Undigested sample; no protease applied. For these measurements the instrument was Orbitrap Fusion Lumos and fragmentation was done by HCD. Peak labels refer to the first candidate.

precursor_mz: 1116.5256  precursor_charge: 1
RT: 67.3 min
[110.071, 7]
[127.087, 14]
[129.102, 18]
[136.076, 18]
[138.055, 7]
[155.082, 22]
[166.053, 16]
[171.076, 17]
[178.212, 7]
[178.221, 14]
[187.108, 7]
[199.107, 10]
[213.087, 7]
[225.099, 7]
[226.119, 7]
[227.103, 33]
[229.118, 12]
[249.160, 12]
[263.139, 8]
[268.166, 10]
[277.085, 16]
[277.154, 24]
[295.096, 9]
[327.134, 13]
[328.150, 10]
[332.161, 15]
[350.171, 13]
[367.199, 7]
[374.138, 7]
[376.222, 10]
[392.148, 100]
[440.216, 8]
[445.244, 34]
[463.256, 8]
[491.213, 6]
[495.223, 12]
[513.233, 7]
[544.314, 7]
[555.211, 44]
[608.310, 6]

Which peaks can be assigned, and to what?
  136.076 imm. Y
  166.053 y1
  187.108 int VS
  199.107 int PE-CO
  227.103 int PE
  249.160 a2
  263.139 int VY
  277.085 y2-H2O
  277.154 b2
  295.096 y2
  328.150 y3-CH4SO
  332.161 int SVY-H2O
  350.171 int SVY
  374.138 y3-H2O
  376.222 b3
  392.148 y3
  445.244 b4-H2O
  463.256 b4
  491.213 y4-CH4SO
  544.314 b5-H2O
  555.211 y4

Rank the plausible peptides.
YLVSVYPEM(ox)
ID confidence: near certain, 99%
Runners-up: none